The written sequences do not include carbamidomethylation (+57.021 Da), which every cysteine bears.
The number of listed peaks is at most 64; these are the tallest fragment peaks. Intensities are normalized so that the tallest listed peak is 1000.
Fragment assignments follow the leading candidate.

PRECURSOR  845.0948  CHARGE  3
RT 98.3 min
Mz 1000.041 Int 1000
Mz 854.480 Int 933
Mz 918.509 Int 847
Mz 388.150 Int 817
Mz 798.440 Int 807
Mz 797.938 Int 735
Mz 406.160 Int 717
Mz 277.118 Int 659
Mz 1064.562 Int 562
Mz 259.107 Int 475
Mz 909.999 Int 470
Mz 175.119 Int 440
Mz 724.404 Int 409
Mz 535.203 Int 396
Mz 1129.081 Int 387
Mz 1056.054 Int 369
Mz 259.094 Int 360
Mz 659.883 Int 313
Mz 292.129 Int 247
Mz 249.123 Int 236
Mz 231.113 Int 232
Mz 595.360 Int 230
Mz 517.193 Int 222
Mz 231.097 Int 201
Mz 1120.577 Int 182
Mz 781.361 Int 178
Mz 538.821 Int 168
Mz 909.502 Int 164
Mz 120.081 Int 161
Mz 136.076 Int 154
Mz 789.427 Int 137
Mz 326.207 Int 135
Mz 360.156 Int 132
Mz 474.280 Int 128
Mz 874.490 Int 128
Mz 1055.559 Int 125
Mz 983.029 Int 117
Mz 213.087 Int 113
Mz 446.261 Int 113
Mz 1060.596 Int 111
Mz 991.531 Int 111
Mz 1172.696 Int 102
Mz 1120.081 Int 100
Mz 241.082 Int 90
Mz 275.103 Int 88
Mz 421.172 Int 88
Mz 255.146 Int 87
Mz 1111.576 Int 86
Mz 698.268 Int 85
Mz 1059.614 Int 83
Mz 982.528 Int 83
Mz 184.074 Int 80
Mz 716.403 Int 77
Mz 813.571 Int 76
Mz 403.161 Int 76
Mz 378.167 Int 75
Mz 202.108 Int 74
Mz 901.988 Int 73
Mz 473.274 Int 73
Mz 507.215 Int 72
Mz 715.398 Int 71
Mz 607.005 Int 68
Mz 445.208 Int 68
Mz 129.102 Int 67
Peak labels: 175.119 y1 | 446.261 y8(2+) | 538.821 y10(2+) | 595.360 y11(2+) | 659.883 y12(2+) | 724.404 y13(2+) | 797.938 y14(2+) | 854.480 y15(2+) | 918.509 y16(2+) | 1000.041 y17(2+) | 1064.562 y18(2+) | 406.160 b3 | 535.203 b4 | 698.268 b5 | 874.490 y8-NH3 | 1059.614 y10-NH3 | 1172.696 y11-NH3 | 715.398 y13-H2O(2+) | 789.427 y14-NH3(2+) | 909.502 y16-H2O(2+) | 909.999 y16-NH3(2+) | 991.531 y17-NH3(2+) | 1055.559 y18-H2O(2+) | 1056.054 y18-NH3(2+) | 388.150 b3-H2O | 517.193 b4-H2O | 378.167 a3 | 231.097 internal-EE-CO | 241.082 internal-EE-H2O | 249.123 internal-FE-CO | 259.094 internal-EE | 259.107 internal-FE-H2O | 277.118 internal-FE | 292.129 internal-YQ | 403.161 internal-EYQ-H2O | 421.172 internal-EYQ | 120.081 imm F | 136.076 imm Y | 798.440 y14(2+) isotope
Call: (+42.01)-FTDEYQLFEELGKGAFSVVRR 99%
Modifications: acetylation on the N-terminus; Calculated mass: 2532.2649 Da; Matched intensity: 82%; From protein: Calcium/calmodulin-dependent protein kinase type II subunit delta (CAMK2D, Q13557); Residues the ladder does not order: F1-D3, G12-K13, G14-R20

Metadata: organism=Homo sapiens. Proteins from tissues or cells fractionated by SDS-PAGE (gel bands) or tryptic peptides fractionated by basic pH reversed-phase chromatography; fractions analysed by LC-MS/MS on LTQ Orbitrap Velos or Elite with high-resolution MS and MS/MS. Enzymatic digestion was performed using trypsin. The data were collected using HCD fragmentation.